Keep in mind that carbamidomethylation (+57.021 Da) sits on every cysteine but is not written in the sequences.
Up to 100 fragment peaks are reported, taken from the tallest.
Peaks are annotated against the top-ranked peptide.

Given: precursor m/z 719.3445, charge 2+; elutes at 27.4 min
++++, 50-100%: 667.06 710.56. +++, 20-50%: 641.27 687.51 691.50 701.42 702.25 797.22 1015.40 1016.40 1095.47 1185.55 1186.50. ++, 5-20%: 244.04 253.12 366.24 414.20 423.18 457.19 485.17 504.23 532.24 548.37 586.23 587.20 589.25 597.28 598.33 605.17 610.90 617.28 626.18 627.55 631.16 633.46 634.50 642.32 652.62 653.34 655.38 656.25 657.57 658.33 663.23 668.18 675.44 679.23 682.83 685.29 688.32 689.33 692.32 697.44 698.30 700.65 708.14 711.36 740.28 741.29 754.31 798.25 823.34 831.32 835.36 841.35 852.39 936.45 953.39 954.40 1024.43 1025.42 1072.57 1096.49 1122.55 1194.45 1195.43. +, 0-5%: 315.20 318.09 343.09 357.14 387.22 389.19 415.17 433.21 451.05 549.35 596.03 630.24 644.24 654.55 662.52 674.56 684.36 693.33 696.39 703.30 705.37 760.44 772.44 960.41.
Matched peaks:
- y2 +M[+15.9949]S, 253.12
- y3 +I, 366.24
- y4 +G, 423.18
- y5 +Y, 586.23
- y7 +PG, 740.28
- y8 +G, 797.22
- y9 +R, 953.39
- y10 +A, 1024.43
- y11 +A, 1095.47
- y13^2 +GI, 633.46
- b4, 343.09
- b5 +A, 414.20
- b6 +A, 485.17
- b7 +R, 641.27
- b8 +G, 698.30
- b10 +PG, 852.39
- b11 +Y, 1015.40
- b12 +G, 1072.57
- b13 +I, 1185.55
- b14^2 +M[+15.9949], 667.06
- y6-NH3, 626.18
- y9-NH3, 936.45
- b10-NH3, 835.36
- a4, 315.20
- a6, 457.19
- parent-H2O^2, 710.56
- b7 M+1, 642.32
- y8 M+1, 798.25
- b11 M+1, 1016.40
- y11 M+1, 1096.49
- b13 M+1, 1186.50
Peptide call: GDGIAARGPGYGIM[+15.9949]S
Match confidence: 99%
PTMs: oxidation on M14
Molecular formula: C60H96N18O21S
Precursor mass error: +1.8 ppm
Intensity explained: 49%
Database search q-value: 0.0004
Observed mass: 1436.674 Da
Stretches of unproven order: G1-D2, G3-I4, P9-G10

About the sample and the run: Peptides were fragmented with CID and the spectra were recorded on Orbitrap Fusion ETD. Fragment tolerance: 0.5 m/z. Source: synthetic peptides.